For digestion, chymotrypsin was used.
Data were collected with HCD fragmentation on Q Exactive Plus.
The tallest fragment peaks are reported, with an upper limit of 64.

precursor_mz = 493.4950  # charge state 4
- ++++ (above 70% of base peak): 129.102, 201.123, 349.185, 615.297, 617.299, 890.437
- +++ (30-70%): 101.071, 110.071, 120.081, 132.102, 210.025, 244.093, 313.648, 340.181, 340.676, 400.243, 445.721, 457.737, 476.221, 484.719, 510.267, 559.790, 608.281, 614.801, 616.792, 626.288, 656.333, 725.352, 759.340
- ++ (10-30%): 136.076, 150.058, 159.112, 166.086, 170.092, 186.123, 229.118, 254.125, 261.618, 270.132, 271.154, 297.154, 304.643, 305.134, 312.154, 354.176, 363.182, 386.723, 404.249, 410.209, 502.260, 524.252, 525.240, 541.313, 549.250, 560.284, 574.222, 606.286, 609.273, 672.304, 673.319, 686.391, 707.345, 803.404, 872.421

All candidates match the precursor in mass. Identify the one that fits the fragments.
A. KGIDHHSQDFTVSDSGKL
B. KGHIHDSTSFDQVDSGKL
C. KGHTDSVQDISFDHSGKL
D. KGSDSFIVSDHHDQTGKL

Option C: KGHTDSVQDISFDHSGKL. Matched ions (b and y): 4 for A, 4 for B, 17 for C and 3 for D.

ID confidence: almost certain
Ion assignments: 101.071 = imm(Q); 110.071 = imm(H); 120.081 = imm(F); 132.102 = y1+; 159.112 = y3++; 186.123 = b2+; 201.123 = internal IS; 229.118 = internal DI; 244.093 = internal QD; 261.618 = b5-NH3++; 270.132 = b5++; 271.154 = y5++; 304.643 = b6-H2O++; 305.134 = b6-NH3++; 313.648 = b6++; 354.176 = b7-H2O++; 363.182 = b7++; 404.249 = y4+; 445.721 = y8++; 484.719 = b9++; 502.260 = y9++; 541.313 = y5+; 608.281 = b6-H2O+; 614.801 = y11-H2O++; 615.297 = y11-NH3++; 626.288 = b6+; 656.333 = y6+; 707.345 = b7-H2O+; 725.352 = b7+; 803.404 = y7+; 872.421 = y8-H2O+; 890.437 = y8+